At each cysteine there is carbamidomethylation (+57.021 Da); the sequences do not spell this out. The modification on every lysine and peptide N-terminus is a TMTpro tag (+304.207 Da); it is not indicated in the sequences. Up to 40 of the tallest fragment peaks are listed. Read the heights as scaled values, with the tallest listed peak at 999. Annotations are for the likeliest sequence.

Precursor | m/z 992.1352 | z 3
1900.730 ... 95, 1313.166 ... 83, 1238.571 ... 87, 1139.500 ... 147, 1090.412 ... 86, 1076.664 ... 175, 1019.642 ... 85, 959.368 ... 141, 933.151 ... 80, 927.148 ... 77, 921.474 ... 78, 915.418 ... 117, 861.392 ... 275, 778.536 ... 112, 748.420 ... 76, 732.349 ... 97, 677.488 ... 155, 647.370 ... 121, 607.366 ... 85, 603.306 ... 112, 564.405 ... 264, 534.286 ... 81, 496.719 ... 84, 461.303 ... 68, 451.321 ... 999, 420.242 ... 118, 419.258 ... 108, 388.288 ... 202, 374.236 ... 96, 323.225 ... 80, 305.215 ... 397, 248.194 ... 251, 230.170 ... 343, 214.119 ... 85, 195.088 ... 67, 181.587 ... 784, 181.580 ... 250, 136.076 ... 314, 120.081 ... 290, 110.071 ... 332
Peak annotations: y1 451.321, cleaved tag 305.215, imm. H 110.071, imm. F 120.081, b5-H3PO4 861.392, y2 564.405, y8-H3PO4 1076.664, y3 677.488, b7-H3PO4 1139.500, b5 959.368, b3-H3PO4 603.306, y4 778.536, b4-H3PO4 732.349, b8-H3PO4 1238.571, b6 1090.412, y9-H3PO4 2+ 607.366, internal VN 214.119, y7-H3PO4 1019.642, internal HG 195.088
Rank 1: S[Phospho]NDEEMFVNVNHGS[Phospho]ATTLLK - about even; alternatively S[Phospho]NDEEMFVNVNHGSAT[Phospho]TLLK - less likely
Positional isomers that this scan does not fully resolve.
Neutral mass: 2973.384 Da

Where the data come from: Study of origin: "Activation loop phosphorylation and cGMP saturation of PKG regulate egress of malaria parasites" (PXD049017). The sample originates from Plasmodium falciparum 3D7. Experimental condition: strain: 3D7; material: schizonts; treatment: compound 2 for 2 h then washout for 15 min; extract: phosphopeptides (SMOAC TiO2 and Fe-NTA), high pH reversed-phase fraction; tmt mix: PKG-GFP control, pkg T695A and pkg T695E lines (rapamycin treated), 3 biological x 2 technical replicates; fraction: 4. Protease for the digest: trypsin. The spectra come from Orbitrap Eclipse, and fragmentation was by HCD.